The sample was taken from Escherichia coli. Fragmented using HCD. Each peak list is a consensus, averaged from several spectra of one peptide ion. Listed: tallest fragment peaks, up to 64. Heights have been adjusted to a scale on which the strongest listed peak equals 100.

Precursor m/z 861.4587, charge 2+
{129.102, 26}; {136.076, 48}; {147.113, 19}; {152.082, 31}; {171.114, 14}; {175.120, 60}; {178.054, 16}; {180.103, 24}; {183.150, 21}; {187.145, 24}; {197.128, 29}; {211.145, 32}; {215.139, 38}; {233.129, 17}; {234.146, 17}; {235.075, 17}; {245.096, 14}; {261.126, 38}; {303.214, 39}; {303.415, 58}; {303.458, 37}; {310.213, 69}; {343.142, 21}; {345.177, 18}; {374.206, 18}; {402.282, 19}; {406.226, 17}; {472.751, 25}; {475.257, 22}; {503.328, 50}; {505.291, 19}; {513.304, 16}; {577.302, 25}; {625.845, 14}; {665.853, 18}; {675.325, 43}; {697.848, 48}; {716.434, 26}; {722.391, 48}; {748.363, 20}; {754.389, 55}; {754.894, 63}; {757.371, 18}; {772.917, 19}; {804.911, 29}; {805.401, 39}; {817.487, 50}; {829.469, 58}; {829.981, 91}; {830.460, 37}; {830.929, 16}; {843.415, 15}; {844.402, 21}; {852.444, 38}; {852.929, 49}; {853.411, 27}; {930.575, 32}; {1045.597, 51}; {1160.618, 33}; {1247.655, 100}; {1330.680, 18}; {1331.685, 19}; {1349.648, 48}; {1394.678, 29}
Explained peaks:
y1 +R	175.120
y2 +K	303.214
y3 +V	402.282
y4 +T	503.328
y6 +NV	716.434
y7 +T	817.487
y8 +L	930.575
y9 +D	1045.597
y10 +D	1160.618
y11 +S	1247.655
y12 +M(ox)	1394.678
y12++	697.848
y13++ +L	754.389
y14++ +T	804.911
b2 +LT	215.139
b4 +LM(ox)	475.257
y12-CH4SO	1330.680
y12-CH4SO++	665.853
y13-CH4SO++	722.391
y14-CH4SO++	772.917
b2-H2O	197.128
b3-H2O	310.213
a2	187.145
precursor-CH4SO++	829.469
precursor-H2O++	852.444
precursor-NH3++	852.929
internal-LM(ox)-CO	233.129
internal-M(ox)S	235.075
internal-LM(ox)	261.126
y13++ 13C	754.894
y14++ 13C	805.401
precursor-CH4SO++ 13C	829.981
y12-CH4SO 13C	1331.685
Putative peptide: LTLM(ox)SDDLTNVTVKR
Conf.: 99%
Theoretical neutral mass: 1720.9029 Da; Intensity explained: 63%; Organism: Escherichia coli